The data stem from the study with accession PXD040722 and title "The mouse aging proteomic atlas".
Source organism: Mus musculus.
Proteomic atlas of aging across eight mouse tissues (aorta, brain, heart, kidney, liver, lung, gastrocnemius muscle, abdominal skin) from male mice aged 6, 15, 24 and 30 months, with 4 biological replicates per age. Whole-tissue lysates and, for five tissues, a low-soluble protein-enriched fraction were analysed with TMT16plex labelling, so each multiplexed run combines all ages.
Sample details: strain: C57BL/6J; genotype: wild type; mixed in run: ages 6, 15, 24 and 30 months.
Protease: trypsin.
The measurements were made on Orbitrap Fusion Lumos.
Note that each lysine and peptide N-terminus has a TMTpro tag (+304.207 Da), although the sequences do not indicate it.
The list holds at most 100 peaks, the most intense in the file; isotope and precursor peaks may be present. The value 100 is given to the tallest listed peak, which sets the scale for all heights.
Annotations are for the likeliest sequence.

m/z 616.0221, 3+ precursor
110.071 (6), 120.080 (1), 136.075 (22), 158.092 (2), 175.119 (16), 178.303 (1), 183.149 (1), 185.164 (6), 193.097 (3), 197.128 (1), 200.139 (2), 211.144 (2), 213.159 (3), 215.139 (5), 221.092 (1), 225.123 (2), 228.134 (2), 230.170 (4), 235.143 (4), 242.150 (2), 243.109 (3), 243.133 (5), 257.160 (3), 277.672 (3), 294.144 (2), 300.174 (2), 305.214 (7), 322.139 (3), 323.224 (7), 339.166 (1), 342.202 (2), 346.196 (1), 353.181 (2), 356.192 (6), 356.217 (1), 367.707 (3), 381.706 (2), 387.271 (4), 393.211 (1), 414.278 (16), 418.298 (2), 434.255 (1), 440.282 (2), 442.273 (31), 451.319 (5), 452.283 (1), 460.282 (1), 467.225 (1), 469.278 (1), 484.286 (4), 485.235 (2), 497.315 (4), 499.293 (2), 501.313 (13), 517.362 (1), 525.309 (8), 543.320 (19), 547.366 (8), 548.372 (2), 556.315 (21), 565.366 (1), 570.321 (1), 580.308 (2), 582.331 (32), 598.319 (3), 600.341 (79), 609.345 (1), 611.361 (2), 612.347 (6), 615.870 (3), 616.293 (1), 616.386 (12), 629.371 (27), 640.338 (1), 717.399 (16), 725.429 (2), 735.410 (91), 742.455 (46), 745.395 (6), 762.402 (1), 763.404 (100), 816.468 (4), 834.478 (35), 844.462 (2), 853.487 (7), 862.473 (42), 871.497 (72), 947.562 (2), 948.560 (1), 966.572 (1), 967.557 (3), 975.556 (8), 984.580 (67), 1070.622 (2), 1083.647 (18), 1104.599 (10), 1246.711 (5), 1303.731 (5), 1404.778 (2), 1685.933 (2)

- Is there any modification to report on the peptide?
  No modifications to list.

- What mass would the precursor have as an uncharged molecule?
  Subtract 1.00728 from the m/z and multiply the result by 3: 1845.044 Da.

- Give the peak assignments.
  175.119 is y1 +R | 387.271 is y3 +IV | 501.313 is y4 +N | 629.371 is y5 +Q | 742.455 is y6 +L | 871.497 is y7 +E | 984.580 is y8 +I | 1083.647 is y9 +V | 1246.711 is y10 +Y | 1303.731 is y11 +G | 1404.778 is y12 +T | 442.273 is b1 +H | 543.320 is b2 +T | 600.341 is b3 +G | 763.404 is b4 +Y | 862.473 is b5 +V | 975.556 is b6 +I | 1104.599 is b7 +E | 609.345 is b8²⁺ +L | 158.092 is y1-NH3 | 257.160 is y2-NH3 | 484.286 is y4-NH3 | 612.347 is y5-NH3 | 725.429 is y6-NH3 | 853.487 is y7-H2O | 966.572 is y8-H2O | 967.557 is y8-NH3 | 525.309 is b2-H2O | 582.331 is b3-H2O | 745.395 is b4-H2O | 844.462 is b5-H2O | 414.278 is a1 | 735.410 is a4 | 834.478 is a5 | 947.562 is a6 | 185.164 is int(VI-CO) | 193.097 is int(GY-CO) | 200.139 is int(NI-CO) | 213.159 is int(VI) | 215.139 is int(IE-CO) | 221.092 is int(GY) | 225.123 is int(IE-H2O) | 228.134 is int(NI) | 242.150 is int(LQ) | 243.109 is int(QN) | 243.133 is int(IE) | 322.139 is int(TGY) | 342.202 is int(VIE) | 356.192 is int(LQN) | 356.217 is int(IEL) | 469.278 is int(LQNI) | 485.235 is int(ELQN) | 110.071 is imm. H | 136.075 is imm. Y | 305.214 is tag ion | 948.560 is a6 M+1

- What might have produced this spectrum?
  HTGYVIELQNIVR (very high)

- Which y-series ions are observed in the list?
  y1, y3, y4, y5, y6, y7, y8, y9, y10, y11 and y12.

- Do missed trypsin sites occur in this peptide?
  It has none.

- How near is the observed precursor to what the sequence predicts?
  Error in ppm: +0.6 (calculated m/z 616.0217).

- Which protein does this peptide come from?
  Glutamine--tRNA ligase (Qars1, Q8BML9), residues 640 to 652.